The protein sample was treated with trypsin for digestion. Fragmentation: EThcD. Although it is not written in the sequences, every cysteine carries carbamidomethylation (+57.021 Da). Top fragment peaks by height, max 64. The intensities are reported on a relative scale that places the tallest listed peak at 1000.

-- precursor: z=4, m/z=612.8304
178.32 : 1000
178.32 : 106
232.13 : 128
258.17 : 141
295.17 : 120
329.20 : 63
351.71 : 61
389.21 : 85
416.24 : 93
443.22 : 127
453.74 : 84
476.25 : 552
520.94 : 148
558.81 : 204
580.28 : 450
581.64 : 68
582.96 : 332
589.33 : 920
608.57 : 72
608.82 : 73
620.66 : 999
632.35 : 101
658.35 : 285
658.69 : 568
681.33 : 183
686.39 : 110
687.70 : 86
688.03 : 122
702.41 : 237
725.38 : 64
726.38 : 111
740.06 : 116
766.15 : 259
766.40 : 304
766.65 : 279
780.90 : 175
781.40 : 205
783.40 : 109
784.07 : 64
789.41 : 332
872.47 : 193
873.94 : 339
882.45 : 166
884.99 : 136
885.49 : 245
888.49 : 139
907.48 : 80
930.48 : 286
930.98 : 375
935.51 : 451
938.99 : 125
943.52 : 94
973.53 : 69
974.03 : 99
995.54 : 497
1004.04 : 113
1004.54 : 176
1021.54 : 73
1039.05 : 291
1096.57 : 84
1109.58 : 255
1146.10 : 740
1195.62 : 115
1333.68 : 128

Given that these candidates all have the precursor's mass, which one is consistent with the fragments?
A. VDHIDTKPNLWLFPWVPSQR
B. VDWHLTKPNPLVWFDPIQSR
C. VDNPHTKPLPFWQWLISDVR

Select C (VDNPHTKPLPFWQWLISDVR). How many b, y, c and z ions match? 9 for A, 5 for B and 39 for C.

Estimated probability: 0.90
Interpreted peaks:
c2 232.13
z2 258.17
y5 2+ 295.17
y6 2+ 351.71
y3 389.21
c4 443.22
c8 2+ 453.74
y4 476.25
b13 3+ 520.94
c10 2+ 558.81
c5 580.28
b14 3+ 582.96
y5 589.33
precursor-NH3 4+ 608.57
precursor-NH3 4+ isotope 608.82
b15 3+ 620.66
c11 2+ 632.35
b16 3+ 658.35
b16 3+ isotope 658.69
c6 681.33
z6 686.39
y6 702.41
c12 2+ 725.38
z18 3+ 740.06
b13 2+ 780.90
b13 2+ isotope 781.40
c13 2+ 789.41
z7 872.47
b14 2+ 873.94
c14 2+ 882.45
z14 2+ 884.99
z14 2+ isotope 885.49
y7 888.49
b15 2+ 930.48
b15 2+ isotope 930.98
z15 2+ 935.51
c15 2+ 938.99
y15 2+ 943.52
c16 2+ 995.54
z16 2+ 1004.04
z16 2+ isotope 1004.54
b17-H2O 2+ 1021.54
c17 2+ 1039.05
c18 2+ 1096.57
z18 2+ 1109.58
c19 2+ 1146.10
z10 1333.68